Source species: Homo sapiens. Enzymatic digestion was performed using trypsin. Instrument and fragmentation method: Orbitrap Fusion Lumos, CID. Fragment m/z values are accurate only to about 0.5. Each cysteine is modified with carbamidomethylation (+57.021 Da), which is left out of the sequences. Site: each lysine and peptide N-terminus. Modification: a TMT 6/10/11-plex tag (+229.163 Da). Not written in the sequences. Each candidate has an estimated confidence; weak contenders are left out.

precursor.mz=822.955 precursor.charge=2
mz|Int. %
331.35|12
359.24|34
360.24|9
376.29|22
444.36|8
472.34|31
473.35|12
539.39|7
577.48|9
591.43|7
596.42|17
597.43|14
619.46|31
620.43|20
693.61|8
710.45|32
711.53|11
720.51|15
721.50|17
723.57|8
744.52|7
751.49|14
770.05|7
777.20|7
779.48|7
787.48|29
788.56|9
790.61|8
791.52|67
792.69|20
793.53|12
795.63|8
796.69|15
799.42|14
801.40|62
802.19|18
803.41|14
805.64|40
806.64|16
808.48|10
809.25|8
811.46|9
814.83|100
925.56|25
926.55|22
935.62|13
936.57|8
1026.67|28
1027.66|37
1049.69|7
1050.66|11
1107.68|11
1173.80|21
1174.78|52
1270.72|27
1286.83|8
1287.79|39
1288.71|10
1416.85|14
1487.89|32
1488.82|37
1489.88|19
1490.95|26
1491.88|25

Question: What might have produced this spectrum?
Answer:
#1 EIFTTNNGYK - 99%

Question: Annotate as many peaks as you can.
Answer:
  331.35 a1+
  359.24 b1+
  360.24 b1+ isotope
  376.29 y1+
  444.36 a2+
  472.34 b2+
  473.35 b2+ isotope
  539.39 y2+
  591.43 a3+
  596.42 y3+
  619.46 b3+
  693.61 y4-NH3+
  710.45 y4+
  711.53 y4+ isotope
  720.51 b4+
  814.83 parent-NH3++
  925.56 y6+
  935.62 b6+
  936.57 b6+ isotope
  1026.67 y7+
  1049.69 b7+
  1173.80 y8+
  1286.83 y9+

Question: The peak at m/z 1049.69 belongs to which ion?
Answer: The peak at m/z 1049.69 comes from b7+, that is, the first 7 residues (EIFTTNN), charge 1+.

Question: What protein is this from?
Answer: Intraflagellar transport protein 52 homolog (IFT52, Q9Y366), residues 17 to 26.

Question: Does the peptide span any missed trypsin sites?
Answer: No, none.

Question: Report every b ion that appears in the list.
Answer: b1, b2, b3, b4, b6 and b7.